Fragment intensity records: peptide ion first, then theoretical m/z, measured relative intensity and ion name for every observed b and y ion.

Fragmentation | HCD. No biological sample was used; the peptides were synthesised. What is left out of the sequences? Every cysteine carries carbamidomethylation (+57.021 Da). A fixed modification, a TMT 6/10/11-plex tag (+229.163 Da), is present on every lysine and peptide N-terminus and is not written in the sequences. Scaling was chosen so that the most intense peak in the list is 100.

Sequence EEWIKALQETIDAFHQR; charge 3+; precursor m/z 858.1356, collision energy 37
	175.119; 36 "y1"
	303.178; 13 "y2"
	359.213; 29 "b1"
	440.236; 11 "y3"
	488.255; 48 "b2"
	572.842; 38 "b5++"
	587.305; 7 "y4"
	608.361; 31 "b6++"
	658.342; 100 "y5"
	664.903; 19 "b7++"
	674.335; 39 "b3"
	728.932; 19 "b8++"
	773.369; 12 "y6"
	787.419; 26 "b4"
	793.453; 20 "b9++"
	843.977; 14 "b10++"
	886.453; 8 "y7"
	893.494; 5 "y13++"
	900.519; 5 "b11++"
	950.036; 6 "y14++"
	958.032; 29 "b12++"
	987.501; 21 "y8"
	993.551; 9 "b13++"
	1043.076; 4 "y15++"
	1107.597; 4 "y16++"
	1116.543; 12 "y9"
	1144.677; 6 "b5"
	1199.644; 7 "b16++"
	1215.714; 3 "b6"
	1244.602; 16 "y10"
	1357.686; 12 "y11"
	1428.723; 19 "y12"
	1785.981; 3 "y13"

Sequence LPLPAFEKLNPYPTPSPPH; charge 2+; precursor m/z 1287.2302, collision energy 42
	156.077; 55 "y1"
	253.130; 44 "y2"
	343.254; 64 "b1"
	350.182; 100 "y3"
	437.214; 6 "y4"
	440.307; 16 "b2"
	534.267; 8 "y5"
	553.391; 23 "b3"
	635.315; 2 "y6"
	650.444; 1 "b4"
	721.481; 6 "b5"
	732.367; 6 "y7"
	734.471; 3 "b9++"
	791.492; 10 "b10++"
	840.018; 2 "b11++"
	868.549; 3 "b6"
	895.431; 1 "y8"
	921.550; 3 "b12++"
	992.484; 3 "y9"
	997.592; 5 "b7"
	1354.850; 5 "b8"
	1467.934; 2 "b9"
	1581.977; 3 "b10"

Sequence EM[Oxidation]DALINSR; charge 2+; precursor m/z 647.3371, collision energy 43
	175.119; 100 "y1"
	262.151; 32 "y2"
	359.213; 56 "b1"
	376.194; 20 "y3"
	489.278; 16 "y4"
	602.362; 10 "y5"
	621.275; 28 "b3"
	673.399; 86 "y6"
	692.312; 14 "b4"
	788.426; 16 "y7"
	805.396; 4 "b5"

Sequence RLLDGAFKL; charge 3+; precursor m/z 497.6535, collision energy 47
	132.102; 10 "y1"
	193.639; 74 "b1++"
	250.181; 16 "b2++"
	306.723; 12 "b3++"
	364.237; 100 "b4++"
	386.271; 47 "b1"
	392.748; 27 "b5++"
	428.266; 13 "b6++"
	489.360; 64 "y2"
	499.355; 10 "b2"
	501.800; 5 "b7++"
	612.439; 12 "b3"
	636.428; 24 "y3"
	707.465; 5 "y4"
	727.466; 48 "b4"
	764.487; 14 "y5"
	784.488; 17 "b5"
	855.525; 12 "b6"
	879.514; 6 "y6"
	1002.593; 8 "b7"

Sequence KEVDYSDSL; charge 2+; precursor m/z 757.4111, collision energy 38
	132.102; 3 "y1"
	219.134; 8 "y2"
	465.787; 100 "b4++"
	547.318; 14 "b5++"
	587.428; 4 "b1"
	590.834; 12 "b6++"
	648.348; 78 "b7++"
	691.864; 12 "b8++"
	716.471; 4 "b2"
	815.539; 2 "b3"
	930.566; 8 "b4"
	1093.629; 2 "b5"
	1180.661; 1 "b6"
	1295.688; 2 "b7"

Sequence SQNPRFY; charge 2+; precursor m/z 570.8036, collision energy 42
	182.081; 13 "y1"
	317.202; 24 "b1"
	329.150; 13 "y2"
	406.732; 39 "b5++"
	445.261; 54 "b2"
	559.304; 100 "b3"
	582.303; 30 "y4"
	696.346; 12 "y5"
	824.405; 14 "y6"

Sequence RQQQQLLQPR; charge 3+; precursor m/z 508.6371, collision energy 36
	175.119; 83 "y1"
	193.639; 11 "b1++"
	257.161; 4 "y4++"
	257.669; 13 "b2++"
	272.172; 57 "y2"
	321.698; 19 "b3++"
	385.727; 23 "b4++"
	386.271; 10 "b1"
	400.230; 43 "y3"
	449.756; 98 "b5++"
	505.791; 10 "y8++"
	506.298; 100 "b6++"
	513.314; 96 "y4"
	514.330; 36 "b2"
	562.841; 84 "b7++"
	626.398; 74 "y5"
	626.870; 90 "b8++"
	642.388; 9 "b3"
	675.396; 14 "b9++"
	754.457; 39 "y6"
	770.447; 9 "b4"
	882.516; 18 "y7"
	898.506; 8 "b5"
	1010.574; 7 "y8"
	1011.590; 12 "b6"
	1124.674; 10 "b7"
	1252.732; 3 "b8"

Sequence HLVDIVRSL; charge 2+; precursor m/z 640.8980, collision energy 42
	110.071; 10 "imm. H"
	132.102; 6 "y1"
	219.134; 7 "y2"
	347.708; 51 "b4++"
	367.229; 67 "b1"
	375.235; 9 "y3"
	404.250; 6 "b5++"
	474.303; 29 "y4"
	480.313; 33 "b2"
	531.835; 11 "b7++"
	575.351; 5 "b8++"
	579.382; 16 "b3"
	587.388; 69 "y5"
	694.409; 100 "b4"
	702.414; 10 "y6"
	801.483; 27 "y7"
	807.493; 22 "b5"
	906.561; 8 "b6"
	914.567; 31 "y8"

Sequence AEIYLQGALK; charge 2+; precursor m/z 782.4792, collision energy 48
	301.207; 37 "b1"
	376.276; 21 "y1"
	430.250; 100 "b2"
	489.360; 7 "y2"
	543.334; 30 "b3"
	560.397; 2 "y3"
	617.418; 5 "y4"
	706.397; 17 "b4"
	745.477; 1 "y5"
	819.481; 4 "b5"
	947.540; 2 "b6"
	1004.561; 1 "b7"

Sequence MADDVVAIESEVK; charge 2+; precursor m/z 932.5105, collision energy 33
	361.211; 26 "b1"
	376.276; 67 "y1"
	432.248; 14 "b2"
	475.344; 39 "y2"
	547.275; 51 "b3"
	604.387; 11 "y3"
	662.302; 100 "b4"
	691.419; 31 "y4"
	761.370; 50 "b5"
	820.461; 28 "y5"
	860.439; 48 "b6"
	931.476; 52 "b7"
	933.545; 28 "y6"
	1004.583; 41 "y7"
	1044.560; 28 "b8"
	1103.651; 21 "y8"
	1173.602; 22 "b9"
	1202.719; 27 "y9"
	1317.746; 22 "y10"
	1389.677; 9 "b11"
	1432.773; 5 "y11"
	1488.745; 11 "b12"
	1503.810; 10 "y12"

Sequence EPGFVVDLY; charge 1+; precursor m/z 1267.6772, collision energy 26
	359.213; 45 "b1"
	456.266; 3 "b2"
	513.287; 5 "b3"
	660.355; 27 "b4"
	759.424; 47 "b5"
	858.492; 40 "b6"
	909.472; 68 "y8"
	973.519; 100 "b7"
	1086.603; 50 "b8"

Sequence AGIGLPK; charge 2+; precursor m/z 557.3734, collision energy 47
	301.207; 24 "b1"
	358.229; 49 "b2"
	376.276; 19 "y1"
	471.313; 24 "b3"
	473.328; 100 "y2"
	528.334; 67 "b4"
	586.413; 4 "y3"
	641.418; 18 "b5"
	643.434; 8 "y4"
	813.540; 3 "y6"

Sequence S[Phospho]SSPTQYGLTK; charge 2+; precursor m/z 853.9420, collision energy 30
	376.276; 100 "y1"
	397.169; 66 "b1"
	477.323; 81 "y2"
	484.201; 10 "b2"
	568.829; 7 "y8++"
	571.233; 30 "b3"
	590.407; 31 "y3"
	647.429; 98 "y4"
	668.285; 2 "b4"
	769.333; 4 "b5"
	810.492; 78 "y5"
	897.392; 8 "b6"
	938.551; 21 "y6"
	1039.599; 11 "y7"
	1060.455; 7 "b7"
	1117.476; 5 "b8"
	1136.651; 86 "y8"
	1223.683; 22 "y9"
	1230.561; 4 "b9"
	1310.715; 25 "y10"

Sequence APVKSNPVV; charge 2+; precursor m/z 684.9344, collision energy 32
	217.155; 1 "y2"
	301.207; 60 "b1"
	314.207; 14 "y3"
	427.797; 9 "b4++"
	428.250; 1 "y4"
	471.313; 6 "b5++"
	497.328; 4 "b3"
	528.334; 90 "b6++"
	534.834; 11 "y8++"
	576.861; 30 "b7++"
	626.395; 100 "b8++"
	854.586; 2 "b4"
	872.540; 4 "y6"
	941.618; 2 "b5"
	1055.661; 11 "b6"
	1068.661; 34 "y8"